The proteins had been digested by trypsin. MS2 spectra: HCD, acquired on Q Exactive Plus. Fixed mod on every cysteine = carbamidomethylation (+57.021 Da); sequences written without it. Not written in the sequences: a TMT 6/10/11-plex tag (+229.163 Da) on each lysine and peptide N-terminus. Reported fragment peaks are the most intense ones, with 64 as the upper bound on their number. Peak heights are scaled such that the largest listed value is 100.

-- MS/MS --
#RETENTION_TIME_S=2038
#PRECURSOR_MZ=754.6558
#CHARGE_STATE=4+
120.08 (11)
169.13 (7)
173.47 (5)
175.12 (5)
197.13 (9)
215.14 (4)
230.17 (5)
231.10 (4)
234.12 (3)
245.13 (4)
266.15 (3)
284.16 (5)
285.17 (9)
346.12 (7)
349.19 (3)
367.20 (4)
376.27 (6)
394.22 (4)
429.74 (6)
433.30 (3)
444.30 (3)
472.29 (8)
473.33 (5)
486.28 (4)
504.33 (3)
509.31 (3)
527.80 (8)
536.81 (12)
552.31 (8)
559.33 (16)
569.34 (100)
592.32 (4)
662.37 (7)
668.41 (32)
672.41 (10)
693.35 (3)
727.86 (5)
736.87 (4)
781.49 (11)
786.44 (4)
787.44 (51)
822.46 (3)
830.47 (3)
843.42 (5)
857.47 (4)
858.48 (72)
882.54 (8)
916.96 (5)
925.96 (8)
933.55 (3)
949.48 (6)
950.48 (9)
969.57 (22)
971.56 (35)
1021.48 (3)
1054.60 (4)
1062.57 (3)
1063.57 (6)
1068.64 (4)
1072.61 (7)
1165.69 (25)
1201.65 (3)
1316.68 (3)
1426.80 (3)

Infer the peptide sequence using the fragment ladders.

The 4+ precursor ion, m/z 754.6558, has neutral mass 3014.594 Da.

Reading the y ions from the C-terminus, with water plus a proton (19.018) as the start:
y1 175.12: +156.10 = R
y(n) 472.29: +297.17 = residues not identified by this step
y(n) 569.34: +97.05 = P
y(n) 668.41: +99.07 = V
y(n) 781.49: +113.08 = L/I
y(n) 882.54: +101.05 = T
y(n) 969.57: +87.03 = S
y(n) 1068.64: +99.07 = V
y(n) 1165.69: +97.05 = P
y(n) 1426.80: +261.11 = a gap that fits F + N (order open)
From: last y ion; to: whole peptide (MH+); difference: 1588.80 = residues not identified by this step

Series: b; read from: N-terminus; start: a proton (1.007):
b2 444.30: +443.29 = a gap that fits L/I + T, after taking off the terminal +229.16 (order open)
b3 559.33: +115.03 = D
b4 672.41: +113.08 = L/I
b5 787.44: +115.03 = D
b6 858.48: +71.04 = A
b7 971.56: +113.08 = L/I
b8 1072.61: +101.05 = T
b9 1201.65: +129.04 = E
b10 1316.68: +115.03 = D

Across the two ladders, b 1316.68 to the complement of y 1426.80: 273.13 = a gap that fits C(+57.02) + L/I, or S + W (order open)

Partial sequence: <gap 443.29>DLDALTED<gap 273.13><gap 261.11>PVSTLVP<gap 297.17>R. I and L are not distinguished.

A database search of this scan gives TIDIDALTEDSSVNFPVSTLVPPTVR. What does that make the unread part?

[+229.1629]-TI accounts for the 443.29 gap (calc. 443.295).
SSV accounts for the 273.13 gap (calc. 273.132).
NF accounts for the 261.11 gap (calc. 261.111).
PTV accounts for the 297.17 gap (calc. 297.169).
Calculated mass 3014.601 Da; observed 3014.594 Da.

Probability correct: 0.99
Peak labels: y5+ = 569.34; b6+ = 858.48; b5+ = 787.44; b7+ = 971.56; y6+ = 668.41; y11+ = 1165.69; y9+ = 969.57; b3+ = 559.33; y7+ = 781.49; immonium F = 120.08; b4+ = 672.41; PV internal = 197.13; y5++ = 285.17; y8+ = 882.54; y4+ = 472.29; y5-NH3+ = 552.31; b8+ = 1072.61; PV-CO internal = 169.13; TED internal = 346.12; PVS internal = 284.16; cleaved tag = 230.17; y1+ = 175.12; FP internal = 245.13; y10+ = 1068.64; b8-H2O+ = 1054.60; LT internal = 215.14; TE internal = 231.10; PVS-H2O internal = 266.15; y13+ = 1426.80; b2+ = 444.30; b9+ = 1201.65; b10+ = 1316.68